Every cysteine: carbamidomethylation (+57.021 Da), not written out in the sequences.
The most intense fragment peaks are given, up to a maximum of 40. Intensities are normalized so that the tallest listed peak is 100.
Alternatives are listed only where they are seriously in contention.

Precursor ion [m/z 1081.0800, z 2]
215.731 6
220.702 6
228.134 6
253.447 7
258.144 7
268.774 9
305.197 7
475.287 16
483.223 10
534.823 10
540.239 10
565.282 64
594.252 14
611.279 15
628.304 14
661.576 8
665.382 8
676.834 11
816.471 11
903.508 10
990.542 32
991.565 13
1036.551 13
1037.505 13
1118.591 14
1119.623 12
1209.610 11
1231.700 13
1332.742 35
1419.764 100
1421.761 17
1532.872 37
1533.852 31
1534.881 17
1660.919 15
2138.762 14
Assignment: SGLNQGAISTLQSSDILNLTK with an M+1 precursor
Conf.: 90%
Calculated mass: 2159.1434 Da; Matched intensity: 54%; Bond coverage: 11 of 20; Protein: E3 ubiquitin-protein ligase HECTD1 (HECTD1, Q9ULT8); Protein positions: 1961-1981; Taxon: Homo sapiens; Neutral mass: 2160.145 Da (M+1 peak)
Annotation:
internal LN 228.134
b3 258.144
y4 475.287
b5-NH3 483.223
b6-NH3 540.239
b7-NH3 611.279
b7 628.304
y7 816.471
y8 903.508
y9 990.542
y10 1118.591
y11 1231.700
y12 1332.742
y13 1419.764
y14 1532.872
y16 1660.919

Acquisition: The specimen is from Homo sapiens. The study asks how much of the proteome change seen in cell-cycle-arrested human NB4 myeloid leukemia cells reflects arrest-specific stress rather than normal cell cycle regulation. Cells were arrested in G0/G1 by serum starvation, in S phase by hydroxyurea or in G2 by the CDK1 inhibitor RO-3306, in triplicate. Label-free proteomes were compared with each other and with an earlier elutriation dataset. Experimental condition: strain: NB4; material: cells; medium: RPMI-1640; method: label-free nanoLC-MS/MS, Q Exactive, Top10 HCD. Protease for the digest: trypsin. The fragments were produced by HCD.